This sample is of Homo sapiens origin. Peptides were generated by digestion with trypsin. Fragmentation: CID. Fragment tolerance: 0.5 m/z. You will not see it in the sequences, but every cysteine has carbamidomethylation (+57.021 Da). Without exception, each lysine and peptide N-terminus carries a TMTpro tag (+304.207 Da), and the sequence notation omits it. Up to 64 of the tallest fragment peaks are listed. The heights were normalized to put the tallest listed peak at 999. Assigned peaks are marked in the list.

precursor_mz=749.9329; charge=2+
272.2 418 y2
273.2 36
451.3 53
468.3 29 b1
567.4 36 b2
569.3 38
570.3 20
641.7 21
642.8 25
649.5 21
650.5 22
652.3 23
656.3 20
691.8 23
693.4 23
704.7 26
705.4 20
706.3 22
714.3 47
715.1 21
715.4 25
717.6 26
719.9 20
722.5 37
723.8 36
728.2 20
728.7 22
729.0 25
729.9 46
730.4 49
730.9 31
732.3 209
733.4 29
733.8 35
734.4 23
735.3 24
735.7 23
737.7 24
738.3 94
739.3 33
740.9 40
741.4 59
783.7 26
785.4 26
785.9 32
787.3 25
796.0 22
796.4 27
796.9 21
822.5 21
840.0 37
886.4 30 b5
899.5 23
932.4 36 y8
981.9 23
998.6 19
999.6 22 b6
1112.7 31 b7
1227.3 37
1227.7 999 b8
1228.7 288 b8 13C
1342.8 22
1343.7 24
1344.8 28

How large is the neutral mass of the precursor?
1497.851 Da; that is (m/z − 1.00728) times 2.

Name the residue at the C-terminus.
That is arginine (R).

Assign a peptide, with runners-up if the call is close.
#1 YVFATLLDPR (confidence 0.99)

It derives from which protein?
Zinc finger BED domain-containing protein 4 (ZBED4, O75132), residues 1002 to 1011.